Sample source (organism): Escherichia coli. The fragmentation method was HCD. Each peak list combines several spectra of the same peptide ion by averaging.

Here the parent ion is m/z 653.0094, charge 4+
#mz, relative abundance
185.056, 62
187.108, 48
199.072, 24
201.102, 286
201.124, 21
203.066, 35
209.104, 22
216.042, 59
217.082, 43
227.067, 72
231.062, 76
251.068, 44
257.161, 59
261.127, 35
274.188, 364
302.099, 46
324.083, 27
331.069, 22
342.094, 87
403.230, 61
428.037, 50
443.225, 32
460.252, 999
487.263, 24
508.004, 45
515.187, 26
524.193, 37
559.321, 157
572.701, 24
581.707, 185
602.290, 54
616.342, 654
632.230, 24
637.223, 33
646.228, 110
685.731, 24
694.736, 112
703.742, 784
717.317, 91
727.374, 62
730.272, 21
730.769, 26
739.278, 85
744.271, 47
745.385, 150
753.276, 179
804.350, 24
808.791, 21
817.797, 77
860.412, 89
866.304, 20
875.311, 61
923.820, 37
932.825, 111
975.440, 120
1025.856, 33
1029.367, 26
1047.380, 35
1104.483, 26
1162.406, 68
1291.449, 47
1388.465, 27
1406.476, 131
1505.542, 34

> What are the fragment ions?
y2 274.188; y3 403.230; y4 460.252; y5 559.321; y6 616.342; y7 745.385; y8 860.412; y9 975.440; y10 1104.483; b4 487.263; b5 602.290; b6 717.317; b7 804.350; b8 1047.380; b8++ 524.193; b9 1162.406; b9++ 581.707; b10 1291.449; b10++ 646.228; b11 1406.476; b11++ 703.742; b12 1505.542; b12++ 753.276; b13++ 817.797; b14++ 875.311; b15++ 932.825; b17++ 1025.856; y2-NH3 257.161; y4-NH3 443.225; y7-H2O 727.374; b8-H2O 1029.367; b8-H2O++ 515.187; b9-H2O++ 572.701; b10-H2O++ 637.223; b11-H2O 1388.465; b11-H2O++ 694.736; b12-H2O++ 744.271; b13-H2O++ 808.791; b14-H2O++ 866.304; b15-H2O++ 923.820; int(DS-H2O) 185.056; int(DS) 203.066; int(DD) 231.062; int(DEG) 302.099; int(SY(ph)) 331.069; Y(ph) immonium 216.042

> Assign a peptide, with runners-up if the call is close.
  SKRDDDSY(ph)DEDVEDDEGVGEVR (high, 99%)